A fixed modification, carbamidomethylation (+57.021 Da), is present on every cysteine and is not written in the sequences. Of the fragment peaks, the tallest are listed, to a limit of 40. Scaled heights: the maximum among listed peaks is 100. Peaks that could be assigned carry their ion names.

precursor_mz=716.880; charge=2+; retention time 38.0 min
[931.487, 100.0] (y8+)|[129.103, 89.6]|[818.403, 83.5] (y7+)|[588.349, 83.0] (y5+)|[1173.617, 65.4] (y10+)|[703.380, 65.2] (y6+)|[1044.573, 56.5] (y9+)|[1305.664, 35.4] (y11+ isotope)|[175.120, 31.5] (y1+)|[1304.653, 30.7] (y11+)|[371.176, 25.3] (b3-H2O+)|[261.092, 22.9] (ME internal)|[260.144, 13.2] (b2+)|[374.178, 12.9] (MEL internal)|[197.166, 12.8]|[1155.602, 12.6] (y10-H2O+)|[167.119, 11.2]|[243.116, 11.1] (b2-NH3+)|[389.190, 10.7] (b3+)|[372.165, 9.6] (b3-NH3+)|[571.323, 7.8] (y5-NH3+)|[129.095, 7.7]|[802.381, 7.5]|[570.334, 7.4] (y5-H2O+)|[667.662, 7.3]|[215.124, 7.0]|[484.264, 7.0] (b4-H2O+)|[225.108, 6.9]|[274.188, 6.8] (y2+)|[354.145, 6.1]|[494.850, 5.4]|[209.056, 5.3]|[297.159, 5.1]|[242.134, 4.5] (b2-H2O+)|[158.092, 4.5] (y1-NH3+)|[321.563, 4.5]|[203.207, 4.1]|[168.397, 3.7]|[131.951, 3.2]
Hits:
1) KMELIDDNTVVR	confident
Elemental formula: C60H105N17O21S
Monoisotopic mass: 1431.7392 Da
Matched intensity: 79%
Source protein: Epithelial splicing regulatory protein 1 (ESRP1, Q6NXG1)
Protein's organism: Homo sapiens
Observed mass: 1431.745 Da
Residues whose order the peaks leave open: N8-V10

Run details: The sample comes from Homo sapiens. Fragmentation by HCD.